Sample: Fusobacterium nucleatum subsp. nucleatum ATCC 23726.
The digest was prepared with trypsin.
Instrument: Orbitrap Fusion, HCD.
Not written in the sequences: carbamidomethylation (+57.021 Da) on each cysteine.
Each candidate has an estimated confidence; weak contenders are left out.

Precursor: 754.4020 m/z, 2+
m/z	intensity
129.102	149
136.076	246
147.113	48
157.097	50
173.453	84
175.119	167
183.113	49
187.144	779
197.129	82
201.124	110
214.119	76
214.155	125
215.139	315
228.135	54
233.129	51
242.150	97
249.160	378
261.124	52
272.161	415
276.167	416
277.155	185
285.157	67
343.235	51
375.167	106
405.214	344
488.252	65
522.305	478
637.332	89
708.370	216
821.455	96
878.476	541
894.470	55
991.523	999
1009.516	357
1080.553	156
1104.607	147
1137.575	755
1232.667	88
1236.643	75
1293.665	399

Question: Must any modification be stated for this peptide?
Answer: No modifications to list.

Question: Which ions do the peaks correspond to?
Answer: y1 175.119, y4 522.305, y5 637.332, y6 708.370, y7 821.455, y8 878.476, y9 1009.516, y10 1080.553, y11 1137.575, y12 1236.643, y13 1293.665, b2 215.139, b3 272.161, b2-18 197.129, a2 187.144, internal-GV-28 129.102, internal-GV 157.097, internal-GVG 214.119, internal-VGA 228.135, internal-GLA 242.150, internal-GVGA 285.157, immonium Y 136.076

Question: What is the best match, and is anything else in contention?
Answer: TIGVGAMGLADYLAR
ID confidence: 99%
Competing matches: none found
Probable second peptide in the scan: YIQIPYNILDTR, charge 2, m/z 754.91; its peaks: y2 276.167, b2 277.155, b3 405.214, y7 894.470, y8 991.523, y9 1104.607, y10 1232.667